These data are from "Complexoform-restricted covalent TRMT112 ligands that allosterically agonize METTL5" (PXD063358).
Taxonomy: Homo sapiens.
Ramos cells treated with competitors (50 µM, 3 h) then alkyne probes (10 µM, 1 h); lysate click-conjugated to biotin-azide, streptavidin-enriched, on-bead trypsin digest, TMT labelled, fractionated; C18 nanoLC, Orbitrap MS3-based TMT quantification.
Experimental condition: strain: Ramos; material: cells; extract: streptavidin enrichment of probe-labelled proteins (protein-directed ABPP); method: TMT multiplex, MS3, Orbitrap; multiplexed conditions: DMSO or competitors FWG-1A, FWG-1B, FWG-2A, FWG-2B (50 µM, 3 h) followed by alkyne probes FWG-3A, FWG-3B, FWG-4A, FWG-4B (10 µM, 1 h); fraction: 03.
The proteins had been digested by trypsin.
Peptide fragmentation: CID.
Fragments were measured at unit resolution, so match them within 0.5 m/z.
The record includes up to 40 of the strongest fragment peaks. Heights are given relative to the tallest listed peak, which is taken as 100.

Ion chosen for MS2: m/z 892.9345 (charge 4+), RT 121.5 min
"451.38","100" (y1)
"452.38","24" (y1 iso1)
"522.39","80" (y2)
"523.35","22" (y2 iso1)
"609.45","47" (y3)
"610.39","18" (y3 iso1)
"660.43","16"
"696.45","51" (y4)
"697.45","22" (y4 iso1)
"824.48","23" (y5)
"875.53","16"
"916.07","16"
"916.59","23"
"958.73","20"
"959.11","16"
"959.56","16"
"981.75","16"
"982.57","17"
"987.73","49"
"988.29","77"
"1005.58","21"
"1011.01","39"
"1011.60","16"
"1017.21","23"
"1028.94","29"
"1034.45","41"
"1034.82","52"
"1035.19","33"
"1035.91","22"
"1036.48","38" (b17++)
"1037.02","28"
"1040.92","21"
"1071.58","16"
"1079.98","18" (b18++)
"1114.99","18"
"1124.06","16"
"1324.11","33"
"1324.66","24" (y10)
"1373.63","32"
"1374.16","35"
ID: DIENQYETQITQIEHEVSSSGQEVQSSAK(tmtpro)
Chance of being right: 90%
Monoisotopic mass: 3567.7137 Da
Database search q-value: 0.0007
Organism: Homo sapiens
Stretches of unproven order: D1-V17, S20-V24